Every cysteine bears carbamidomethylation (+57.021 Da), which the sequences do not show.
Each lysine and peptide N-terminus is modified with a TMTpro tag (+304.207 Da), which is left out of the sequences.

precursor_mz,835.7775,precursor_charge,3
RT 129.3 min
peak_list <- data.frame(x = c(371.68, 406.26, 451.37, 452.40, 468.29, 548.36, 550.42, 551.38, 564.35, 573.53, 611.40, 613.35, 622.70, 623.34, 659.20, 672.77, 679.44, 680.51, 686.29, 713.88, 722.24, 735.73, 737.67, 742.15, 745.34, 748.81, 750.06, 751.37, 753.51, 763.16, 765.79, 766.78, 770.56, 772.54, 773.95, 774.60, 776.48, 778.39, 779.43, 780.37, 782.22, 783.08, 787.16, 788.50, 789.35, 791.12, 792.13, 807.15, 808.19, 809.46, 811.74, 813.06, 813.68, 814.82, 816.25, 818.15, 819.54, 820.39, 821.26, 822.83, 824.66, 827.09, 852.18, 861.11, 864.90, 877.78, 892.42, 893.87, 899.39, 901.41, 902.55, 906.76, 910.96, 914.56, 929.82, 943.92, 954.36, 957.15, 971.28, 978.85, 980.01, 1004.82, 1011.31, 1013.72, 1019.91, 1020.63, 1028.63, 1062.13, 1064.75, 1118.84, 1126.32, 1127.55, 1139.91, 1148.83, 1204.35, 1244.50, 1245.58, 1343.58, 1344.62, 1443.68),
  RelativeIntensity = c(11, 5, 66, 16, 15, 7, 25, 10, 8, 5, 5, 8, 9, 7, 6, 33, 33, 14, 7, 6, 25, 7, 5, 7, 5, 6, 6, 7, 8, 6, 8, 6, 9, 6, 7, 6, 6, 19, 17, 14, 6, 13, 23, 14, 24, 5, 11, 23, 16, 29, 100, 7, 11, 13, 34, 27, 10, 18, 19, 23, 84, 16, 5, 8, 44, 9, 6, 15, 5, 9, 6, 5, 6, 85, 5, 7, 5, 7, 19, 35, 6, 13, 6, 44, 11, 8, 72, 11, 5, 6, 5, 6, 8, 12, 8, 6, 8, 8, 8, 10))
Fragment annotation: 451.37 is y_1, 452.40 is y_1 M+1, 550.42 is y_2, 551.38 is y_2 M+1, 622.70 is b_8^2 or y_9-H2O^2, 672.77 is b_9^2 or b_10-H3PO4^2, 679.44 is y_3, 680.51 is y_3 M+1, 722.24 is b_10^2, 778.39 is y_4, 864.90 is b_13^2 or b_14-H3PO4^2, 901.41 is b_5, 902.55 is b_5 M+1, 978.85 is b_15^2, 1127.55 is b_7-H2O, 1244.50 is b_8, 1245.58 is b_9-H3PO4, 1343.58 is b_9
Peptide call: MS[Phospho]INAEDVVVGDLVEVK
Assignment confidence: 90%
Also possible: none in contention
PTMs: phosphorylation on S2 | Elemental formula: C94[13C]14H184N21[15N]4O37PS | Monoisotopic mass: 2504.3094 Da | Explained intensity: 24% | Backbone bonds with an ion: 8 of 16 | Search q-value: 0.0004 | From protein: Sodium/potassium-transporting ATPase subunit alpha-1 (Atp1a1, Q8VDN2) | Measured neutral mass: 2504.311 Da

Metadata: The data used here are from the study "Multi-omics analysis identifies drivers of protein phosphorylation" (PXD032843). The sample was prepared from Mus musculus. Conditions of this sample: strain: Collaborative Cross strains (mixed in multiplex); material: kidney; treatment: fasted 6 hours; extract: Fe-NTA phosphopeptide enrichment; multiplexed samples: male and female mice of 58 Collaborative Cross strains plus pooled reference. Cleavage enzyme: trypsin. Precursor fragmentation: CID. Fragments were measured at unit resolution, so match them within 0.5 m/z.